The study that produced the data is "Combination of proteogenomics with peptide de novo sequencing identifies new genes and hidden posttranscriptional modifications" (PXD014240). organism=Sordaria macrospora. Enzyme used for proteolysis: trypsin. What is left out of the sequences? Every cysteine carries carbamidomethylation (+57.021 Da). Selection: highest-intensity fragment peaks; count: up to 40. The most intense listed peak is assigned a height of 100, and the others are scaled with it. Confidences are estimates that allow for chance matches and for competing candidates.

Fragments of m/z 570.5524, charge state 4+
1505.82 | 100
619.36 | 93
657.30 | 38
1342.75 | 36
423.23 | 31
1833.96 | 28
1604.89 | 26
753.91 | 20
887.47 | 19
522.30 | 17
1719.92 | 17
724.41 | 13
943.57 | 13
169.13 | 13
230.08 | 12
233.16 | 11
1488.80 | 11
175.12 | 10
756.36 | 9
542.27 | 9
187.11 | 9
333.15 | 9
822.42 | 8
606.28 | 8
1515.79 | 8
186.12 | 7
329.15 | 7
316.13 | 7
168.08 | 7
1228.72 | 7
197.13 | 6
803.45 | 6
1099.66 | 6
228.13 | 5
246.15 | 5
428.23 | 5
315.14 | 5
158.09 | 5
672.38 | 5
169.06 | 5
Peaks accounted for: 175.12 [y1 +R], 423.23 [y3 +FT], 522.30 [y4 +V], 619.36 [y5 +P], 943.57 [y8 +PVK], 1228.72 [y10 +ER], 1342.75 [y11 +N], 1505.82 [y12 +Y], 1604.89 [y13 +V], 1719.92 [y14 +D], 1833.96 [y15 +N], 333.15 [b3 +QGF], 1488.80 [y12-NH3], 168.08 [b2-H2O], 169.06 [b2-NH3], 315.14 [b3-H2O], 316.13 [b3-NH3], 428.23 [b4-H2O], 542.27 [b5-H2O], 657.30 [b6-H2O], 756.36 [b7-H2O], 169.13 [int(PV-CO)], 197.13 [int(PV)], 228.13 [int(LN)], 230.08 [int(ND)], 329.15 [int(NDV)]
Peptide: QGFLNDVYNERPVKPVFTR, almost certain, 99%
Chemical formula: C104H159N29O29
Monoisotopic mass: 2278.1859 Da
Precursor mass error: -2.3 ppm
Share of listed intensity explained: 80%
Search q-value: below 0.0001
From protein: glutamine--tRNA ligase (SMACR_03036, A0A8S8ZTZ8)
Position in protein: 97-115
Protein's organism: Sordaria macrospora
Residues whose order the peaks leave open: Q1-F3, E10-R11, P12-K14, F17-T18